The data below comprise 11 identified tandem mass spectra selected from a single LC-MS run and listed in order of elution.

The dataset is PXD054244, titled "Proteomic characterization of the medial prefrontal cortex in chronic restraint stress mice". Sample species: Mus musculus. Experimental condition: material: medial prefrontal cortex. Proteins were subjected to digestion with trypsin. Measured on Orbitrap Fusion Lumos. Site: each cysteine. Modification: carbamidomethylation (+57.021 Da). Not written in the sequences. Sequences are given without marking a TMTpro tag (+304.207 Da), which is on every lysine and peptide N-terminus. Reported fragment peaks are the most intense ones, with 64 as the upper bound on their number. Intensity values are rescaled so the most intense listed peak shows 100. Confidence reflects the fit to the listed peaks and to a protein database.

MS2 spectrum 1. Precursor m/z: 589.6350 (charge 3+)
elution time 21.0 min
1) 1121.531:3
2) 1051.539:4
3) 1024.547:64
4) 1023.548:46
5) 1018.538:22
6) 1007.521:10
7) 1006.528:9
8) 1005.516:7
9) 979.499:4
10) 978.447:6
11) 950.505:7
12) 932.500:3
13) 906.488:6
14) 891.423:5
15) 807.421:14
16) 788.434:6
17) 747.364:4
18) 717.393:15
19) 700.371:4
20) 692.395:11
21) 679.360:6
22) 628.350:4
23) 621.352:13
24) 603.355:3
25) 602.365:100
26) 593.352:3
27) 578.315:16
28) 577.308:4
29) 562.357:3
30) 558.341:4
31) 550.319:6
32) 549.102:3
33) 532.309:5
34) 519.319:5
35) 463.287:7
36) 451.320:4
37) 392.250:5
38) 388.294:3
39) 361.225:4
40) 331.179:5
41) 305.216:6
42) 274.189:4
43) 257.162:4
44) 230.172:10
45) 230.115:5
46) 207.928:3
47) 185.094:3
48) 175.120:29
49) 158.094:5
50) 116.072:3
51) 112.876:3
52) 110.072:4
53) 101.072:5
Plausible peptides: {"ASSAAPSGSGEAESVR": "99%"}
Modified residues: only the fixed ones
Error: +3.7 ppm
Peak labels: y1-17 at 158.094, y1 at 175.120, y2-17 at 257.162, y2 at 274.189, cleaved tag at 305.216, y3 at 361.225, b2 at 463.287, b3-18 at 532.309, b3 at 550.319, b4 at 621.352, b5 at 692.395, y7 at 747.364, y9 at 891.423, y10 at 978.447

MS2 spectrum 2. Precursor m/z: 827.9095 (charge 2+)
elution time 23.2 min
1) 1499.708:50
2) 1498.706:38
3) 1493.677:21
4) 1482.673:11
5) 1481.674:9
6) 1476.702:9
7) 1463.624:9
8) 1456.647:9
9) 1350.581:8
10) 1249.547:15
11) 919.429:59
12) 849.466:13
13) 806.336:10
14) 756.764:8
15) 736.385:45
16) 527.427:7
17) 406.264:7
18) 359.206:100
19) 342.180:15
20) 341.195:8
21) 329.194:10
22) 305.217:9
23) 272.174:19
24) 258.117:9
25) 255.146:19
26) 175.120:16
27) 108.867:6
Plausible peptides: {"TGTGDIATCDSPR": "99%"}
Modified residues: only the fixed ones
Error: +5.5 ppm
Peak labels: y1 at 175.120, y2-17 at 255.146, y2 at 272.174, cleaved tag at 305.217, y3-18 at 341.195, y3-17 at 342.180, y3 at 359.206, b1 at 406.264, b5 at 736.385, y7 at 806.336, b6 at 849.466, y8 at 919.429, y12 at 1249.547

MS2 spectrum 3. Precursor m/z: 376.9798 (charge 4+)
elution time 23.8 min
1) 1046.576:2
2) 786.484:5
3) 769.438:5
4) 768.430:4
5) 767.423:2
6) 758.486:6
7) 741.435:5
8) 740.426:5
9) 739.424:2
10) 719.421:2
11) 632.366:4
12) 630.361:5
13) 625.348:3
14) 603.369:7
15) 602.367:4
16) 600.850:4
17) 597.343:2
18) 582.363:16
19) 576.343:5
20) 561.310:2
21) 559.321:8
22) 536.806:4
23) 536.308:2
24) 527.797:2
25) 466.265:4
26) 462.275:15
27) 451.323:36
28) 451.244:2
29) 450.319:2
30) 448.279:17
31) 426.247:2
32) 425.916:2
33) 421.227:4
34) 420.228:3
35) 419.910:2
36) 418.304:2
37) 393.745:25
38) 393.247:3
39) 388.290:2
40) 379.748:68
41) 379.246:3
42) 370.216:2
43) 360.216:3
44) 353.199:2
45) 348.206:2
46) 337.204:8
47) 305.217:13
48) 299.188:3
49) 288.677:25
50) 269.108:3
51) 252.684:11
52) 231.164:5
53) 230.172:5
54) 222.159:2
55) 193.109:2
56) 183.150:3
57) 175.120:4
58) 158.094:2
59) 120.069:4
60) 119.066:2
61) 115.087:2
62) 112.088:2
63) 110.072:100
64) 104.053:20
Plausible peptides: {"RDPLHMK": "99%"}
Modified residues: only the fixed ones
Error: +4.0 ppm
Peak labels: imm M at 104.053, imm H at 110.072, imm R-17 at 112.088, b1^2 at 231.164, int HM at 269.108, b2^2 at 288.677, cleaved tag at 305.217, b3^2 at 337.204, int PLH at 348.206, y3^2 at 360.216, b4^2 at 393.745, y1 at 451.323, b5^2 at 462.275, b6^2 at 527.797, b2-17 at 559.321, b2 at 576.343, y2 at 582.363, y3 at 719.421, a4 at 758.486, b4 at 786.484

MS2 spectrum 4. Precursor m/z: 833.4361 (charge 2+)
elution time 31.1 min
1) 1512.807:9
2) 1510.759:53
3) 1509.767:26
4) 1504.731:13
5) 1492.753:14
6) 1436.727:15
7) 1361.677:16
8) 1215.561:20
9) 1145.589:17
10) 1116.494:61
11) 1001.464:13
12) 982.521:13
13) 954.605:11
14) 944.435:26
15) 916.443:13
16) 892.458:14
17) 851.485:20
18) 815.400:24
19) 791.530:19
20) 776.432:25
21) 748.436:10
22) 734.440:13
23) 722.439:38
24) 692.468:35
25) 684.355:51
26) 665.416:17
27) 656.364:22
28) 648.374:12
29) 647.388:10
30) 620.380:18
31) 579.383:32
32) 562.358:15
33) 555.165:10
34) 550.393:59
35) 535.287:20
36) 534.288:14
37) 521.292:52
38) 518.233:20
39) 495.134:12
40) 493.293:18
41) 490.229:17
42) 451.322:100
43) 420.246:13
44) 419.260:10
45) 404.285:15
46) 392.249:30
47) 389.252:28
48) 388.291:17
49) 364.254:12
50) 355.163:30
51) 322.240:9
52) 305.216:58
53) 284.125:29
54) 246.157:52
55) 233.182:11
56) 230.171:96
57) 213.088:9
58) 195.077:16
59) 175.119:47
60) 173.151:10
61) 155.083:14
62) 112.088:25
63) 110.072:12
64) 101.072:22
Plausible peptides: {"SEYMEGDVK": "99%"}
Modified residues: only the fixed ones
Error: -0.0 ppm
Peak labels: cleaved tag at 305.216, a1 at 364.254, b1 at 392.249, y1 at 451.322, a2 at 493.293, b2 at 521.292, y2 at 550.393, a3 at 656.364, y3 at 665.416, b3 at 684.355, y4 at 722.439, b4 at 815.400, y5 at 851.485, a5 at 916.443, b5 at 944.435, y6 at 982.521, b6 at 1001.464, b7 at 1116.494, y7 at 1145.589, b8 at 1215.561

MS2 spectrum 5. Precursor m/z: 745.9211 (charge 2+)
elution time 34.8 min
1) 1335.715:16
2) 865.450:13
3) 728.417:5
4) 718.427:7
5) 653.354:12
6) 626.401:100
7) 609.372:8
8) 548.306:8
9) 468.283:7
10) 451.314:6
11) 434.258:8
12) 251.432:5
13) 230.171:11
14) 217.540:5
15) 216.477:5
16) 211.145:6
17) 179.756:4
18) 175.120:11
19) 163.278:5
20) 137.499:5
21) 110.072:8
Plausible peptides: {"YGQPDPLLQR": "90%"}
Modified residues: only the fixed ones
Error: +4.2 ppm
Peak labels: y1 at 175.120, int PL at 211.145, b1 at 468.283, y5-17 at 609.372, y5 at 626.401, b3 at 653.354, b5 at 865.450

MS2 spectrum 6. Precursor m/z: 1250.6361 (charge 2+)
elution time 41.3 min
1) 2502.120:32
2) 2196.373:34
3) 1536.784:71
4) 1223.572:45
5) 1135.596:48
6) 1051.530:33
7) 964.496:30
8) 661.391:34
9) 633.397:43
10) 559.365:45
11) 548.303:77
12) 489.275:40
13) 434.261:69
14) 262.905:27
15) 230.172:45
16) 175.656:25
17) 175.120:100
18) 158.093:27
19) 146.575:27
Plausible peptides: {"ENITSDSLLTTNMASENTVR": "90%"}
Modified residues: only the fixed ones
Error: +5.2 ppm
Peak labels: y1-17 at 158.093, y1 at 175.120, b1 at 434.261, y4 at 489.275, b2 at 548.303, a3 at 633.397, b3 at 661.391, b6 at 964.496, b7 at 1051.530, y11 at 1223.572, y14 at 1536.784

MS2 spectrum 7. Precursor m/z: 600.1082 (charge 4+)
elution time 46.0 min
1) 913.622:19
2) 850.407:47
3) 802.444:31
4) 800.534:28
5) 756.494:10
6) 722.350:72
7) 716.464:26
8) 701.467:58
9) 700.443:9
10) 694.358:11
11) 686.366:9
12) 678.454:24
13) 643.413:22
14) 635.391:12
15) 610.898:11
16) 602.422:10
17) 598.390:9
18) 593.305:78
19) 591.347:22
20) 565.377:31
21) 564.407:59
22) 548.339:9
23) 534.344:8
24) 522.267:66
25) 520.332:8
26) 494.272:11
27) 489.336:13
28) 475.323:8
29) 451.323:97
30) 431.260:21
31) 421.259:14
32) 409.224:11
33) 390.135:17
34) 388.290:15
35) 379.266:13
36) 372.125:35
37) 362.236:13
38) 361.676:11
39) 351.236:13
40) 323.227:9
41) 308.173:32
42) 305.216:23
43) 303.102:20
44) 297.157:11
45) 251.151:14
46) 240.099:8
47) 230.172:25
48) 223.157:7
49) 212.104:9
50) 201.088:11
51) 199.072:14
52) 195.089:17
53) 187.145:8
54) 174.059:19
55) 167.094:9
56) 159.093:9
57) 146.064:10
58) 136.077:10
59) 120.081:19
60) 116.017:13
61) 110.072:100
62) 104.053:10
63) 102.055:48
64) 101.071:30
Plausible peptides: {"GCAEQLTLGHLLVHLK": "99%"}
Modified residues: only the fixed ones
Error: +7.4 ppm
Peak labels: imm Q at 101.071, imm E at 102.055, imm H at 110.072, int GH-28 at 167.094, int GH at 195.089, int AE at 201.088, int HL-28 at 223.157, int HL at 251.151, y5^3 at 305.216, int LGH at 308.173, y3^2 at 351.236, b1 at 362.236, int TLGH at 409.224, int LGHL at 421.259, y1 at 451.323, a2 at 494.272, b2 at 522.267, y2 at 564.407, b3 at 593.305, y8^2 at 610.898, b10^2 at 686.366, a4 at 694.358, y3 at 701.467, b4 at 722.350, y4 at 800.534, b5 at 850.407, y5 at 913.622

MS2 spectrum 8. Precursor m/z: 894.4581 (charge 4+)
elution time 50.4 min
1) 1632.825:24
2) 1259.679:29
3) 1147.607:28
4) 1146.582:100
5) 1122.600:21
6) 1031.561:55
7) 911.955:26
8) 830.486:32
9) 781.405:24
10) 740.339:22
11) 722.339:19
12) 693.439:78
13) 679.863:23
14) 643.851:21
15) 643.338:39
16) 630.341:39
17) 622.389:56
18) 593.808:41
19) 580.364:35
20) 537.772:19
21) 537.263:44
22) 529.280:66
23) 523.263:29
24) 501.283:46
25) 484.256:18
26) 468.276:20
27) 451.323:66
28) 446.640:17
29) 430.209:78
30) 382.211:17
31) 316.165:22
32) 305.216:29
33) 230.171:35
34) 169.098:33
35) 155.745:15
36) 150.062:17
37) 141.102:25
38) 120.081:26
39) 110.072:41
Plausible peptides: {"HMFTDHIVFQFDCTNTLNDQLLEK": "90%"}
Modified residues: only the fixed ones
Error: +4.2 ppm
Peak labels: imm H at 110.072, imm F at 120.081, cleaved tag at 305.216, y1 at 451.323, b6^2 at 537.263, y2 at 580.364, b7^2 at 593.808, b8^2 at 643.338, y3 at 693.439, b12^2 at 911.955

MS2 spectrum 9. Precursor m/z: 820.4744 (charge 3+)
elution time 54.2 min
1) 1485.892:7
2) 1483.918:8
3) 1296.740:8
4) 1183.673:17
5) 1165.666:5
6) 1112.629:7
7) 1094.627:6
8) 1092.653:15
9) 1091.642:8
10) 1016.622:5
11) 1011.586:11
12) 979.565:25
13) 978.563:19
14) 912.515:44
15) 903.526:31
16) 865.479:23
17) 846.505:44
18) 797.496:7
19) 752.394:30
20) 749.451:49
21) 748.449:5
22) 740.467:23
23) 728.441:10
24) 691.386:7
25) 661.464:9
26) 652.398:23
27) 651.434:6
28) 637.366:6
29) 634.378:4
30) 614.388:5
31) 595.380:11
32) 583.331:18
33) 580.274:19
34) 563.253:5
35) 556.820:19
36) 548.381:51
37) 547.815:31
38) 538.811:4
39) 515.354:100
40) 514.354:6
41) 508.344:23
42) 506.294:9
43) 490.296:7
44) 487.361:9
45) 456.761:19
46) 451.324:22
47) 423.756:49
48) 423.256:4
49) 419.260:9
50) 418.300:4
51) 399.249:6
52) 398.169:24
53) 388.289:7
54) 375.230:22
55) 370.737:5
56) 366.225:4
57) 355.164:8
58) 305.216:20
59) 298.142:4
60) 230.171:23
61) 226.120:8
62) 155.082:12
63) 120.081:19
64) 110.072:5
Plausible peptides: {"PLPQGDVTALFLGPPGSGK": "90%"}
Modified residues: only the fixed ones
Error: -2.7 ppm
Peak labels: imm F at 120.081, int GP at 155.082, int PQ at 226.120, cleaved tag at 305.216, y5-18^2 at 366.225, y5^2 at 375.230, int PQGD at 398.169, y6^2 at 423.756, y1 at 451.324, a2 at 487.361, y2 at 508.344, b2 at 515.354, y3 at 595.380, y4 at 652.398, b4 at 740.467, y5 at 749.451, b5 at 797.496, y6 at 846.505, y7 at 903.526, b6 at 912.515, b7 at 1011.586, b8-18 at 1094.627, b8 at 1112.629, b9-18 at 1165.666, b9 at 1183.673
Looks chimeric with: NAFDLLLPK, 2+, precursor 820.01. Ions: b2 at 490.296, b3 at 637.366, y3 at 661.464, b4 at 752.394, b5 at 865.479, b6 at 978.563, b7 at 1091.642

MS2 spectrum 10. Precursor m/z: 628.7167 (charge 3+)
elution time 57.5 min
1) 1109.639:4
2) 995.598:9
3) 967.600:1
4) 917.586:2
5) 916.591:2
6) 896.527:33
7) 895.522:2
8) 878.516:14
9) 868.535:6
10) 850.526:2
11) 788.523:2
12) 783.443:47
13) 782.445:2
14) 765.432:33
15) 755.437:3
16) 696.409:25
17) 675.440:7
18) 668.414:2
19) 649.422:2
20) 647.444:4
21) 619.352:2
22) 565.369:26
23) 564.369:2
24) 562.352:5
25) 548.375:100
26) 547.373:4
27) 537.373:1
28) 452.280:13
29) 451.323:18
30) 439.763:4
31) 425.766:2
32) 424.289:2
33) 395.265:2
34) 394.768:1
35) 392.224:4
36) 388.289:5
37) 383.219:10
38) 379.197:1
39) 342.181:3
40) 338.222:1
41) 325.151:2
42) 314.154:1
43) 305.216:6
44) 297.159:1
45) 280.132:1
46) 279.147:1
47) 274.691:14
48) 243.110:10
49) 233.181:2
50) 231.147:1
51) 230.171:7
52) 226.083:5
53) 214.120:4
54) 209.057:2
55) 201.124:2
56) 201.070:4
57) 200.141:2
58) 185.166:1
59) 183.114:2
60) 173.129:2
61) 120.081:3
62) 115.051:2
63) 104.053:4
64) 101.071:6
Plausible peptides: {"FLMSLVNQVPK": "99%"}
Modified residues: only the fixed ones
Error: +4.4 ppm
Peak labels: imm Q at 101.071, imm M at 104.053, imm F at 120.081, int SL-28 at 173.129, int SL-18 at 183.114, int SL at 201.124, int VN at 214.120, int NQ at 243.110, y2^2 at 274.691, cleaved tag at 305.216, int VNQ at 342.181, a1 at 424.289, y1 at 451.323, b1 at 452.280, a2 at 537.373, y2 at 548.375, b2 at 565.369, y3 at 647.444, a3 at 668.414, b3 at 696.409, b4-18 at 765.432, b4 at 783.443, a5 at 868.535, b5-18 at 878.516, b5 at 896.527, a6 at 967.600, b6 at 995.598, b7 at 1109.639

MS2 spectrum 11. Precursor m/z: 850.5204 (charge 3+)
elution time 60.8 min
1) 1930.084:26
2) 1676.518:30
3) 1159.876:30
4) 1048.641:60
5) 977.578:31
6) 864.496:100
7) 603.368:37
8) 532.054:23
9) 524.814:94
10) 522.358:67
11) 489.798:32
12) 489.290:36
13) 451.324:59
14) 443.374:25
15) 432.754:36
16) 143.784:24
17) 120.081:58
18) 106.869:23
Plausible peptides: {"LANFGGLAVGLGIGALAEVAK": "90%"}
Modified residues: only the fixed ones
Error: +6.1 ppm
Peak labels: imm F at 120.081, y1 at 451.324, y2 at 522.358, b6 at 864.496, b7 at 977.578